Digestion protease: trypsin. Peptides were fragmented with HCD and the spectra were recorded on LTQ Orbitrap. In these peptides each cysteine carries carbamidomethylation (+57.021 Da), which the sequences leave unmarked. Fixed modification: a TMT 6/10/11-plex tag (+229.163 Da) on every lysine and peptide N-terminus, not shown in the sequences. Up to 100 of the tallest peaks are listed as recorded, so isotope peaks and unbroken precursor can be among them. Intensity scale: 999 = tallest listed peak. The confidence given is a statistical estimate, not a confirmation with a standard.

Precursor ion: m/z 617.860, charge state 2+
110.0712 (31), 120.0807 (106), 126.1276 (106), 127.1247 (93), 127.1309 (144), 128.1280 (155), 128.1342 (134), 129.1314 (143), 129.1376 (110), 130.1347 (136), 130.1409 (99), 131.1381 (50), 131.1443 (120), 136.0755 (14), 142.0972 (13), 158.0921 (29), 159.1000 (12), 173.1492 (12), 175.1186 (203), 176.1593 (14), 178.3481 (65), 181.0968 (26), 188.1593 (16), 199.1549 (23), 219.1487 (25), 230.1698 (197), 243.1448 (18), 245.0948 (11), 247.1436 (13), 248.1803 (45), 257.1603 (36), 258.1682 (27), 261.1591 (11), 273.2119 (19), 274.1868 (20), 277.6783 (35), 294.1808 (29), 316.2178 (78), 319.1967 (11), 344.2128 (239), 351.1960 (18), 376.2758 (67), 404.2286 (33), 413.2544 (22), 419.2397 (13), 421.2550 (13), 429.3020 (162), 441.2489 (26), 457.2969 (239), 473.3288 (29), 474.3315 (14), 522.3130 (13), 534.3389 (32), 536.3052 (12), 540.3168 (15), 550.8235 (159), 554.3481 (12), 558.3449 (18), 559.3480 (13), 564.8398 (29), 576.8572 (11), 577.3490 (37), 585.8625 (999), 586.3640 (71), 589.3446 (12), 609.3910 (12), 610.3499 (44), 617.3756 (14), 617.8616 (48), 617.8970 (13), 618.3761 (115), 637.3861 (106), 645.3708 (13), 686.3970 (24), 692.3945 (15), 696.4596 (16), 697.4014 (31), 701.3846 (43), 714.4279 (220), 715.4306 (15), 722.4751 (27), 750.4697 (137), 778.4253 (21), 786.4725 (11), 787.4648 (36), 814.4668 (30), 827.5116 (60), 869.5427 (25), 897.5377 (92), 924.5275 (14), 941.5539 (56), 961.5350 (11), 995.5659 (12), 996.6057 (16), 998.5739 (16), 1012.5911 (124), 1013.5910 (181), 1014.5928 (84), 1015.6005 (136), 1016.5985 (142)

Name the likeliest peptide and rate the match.
NIPM[+15.9949]LFVR
ID confidence: 0.99
Not ruled out: none

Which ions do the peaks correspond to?
m/z 175.1186: y1
m/z 274.1868: y2
m/z 421.2550: y3
m/z 534.3389: y4
m/z 778.4253: y6
m/z 344.2128: b1
m/z 457.2969: b2
m/z 554.3481: b3
m/z 701.3846: b4
m/z 814.4668: b5
m/z 961.5350: b6
m/z 158.0921: y1-NH3
m/z 257.1603: y2-NH3
m/z 404.2286: y3-NH3
m/z 617.3756: y5-CH4SO
m/z 714.4279: y6-CH4SO
m/z 827.5116: y7-CH4SO
m/z 637.3861: b4-CH4SO
m/z 750.4697: b5-CH4SO
m/z 897.5377: b6-CH4SO
m/z 996.6057: b7-CH4SO
m/z 316.2178: a1
m/z 429.3020: a2
m/z 786.4725: a5
m/z 585.8625: parent-CH4SO²⁺
m/z 617.8616: parent²⁺
m/z 120.0807: imm F
m/z 230.1698: intact tag
m/z 126.1276: tag reporter
m/z 127.1247: tag reporter
m/z 127.1309: tag reporter
m/z 128.1280: tag reporter
m/z 128.1342: tag reporter
m/z 129.1314: tag reporter
m/z 129.1376: tag reporter
m/z 130.1347: tag reporter
m/z 130.1409: tag reporter
m/z 131.1381: tag reporter
m/z 131.1443: tag reporter
m/z 586.3640: parent-CH4SO²⁺ M+1
m/z 715.4306: y6-CH4SO M+1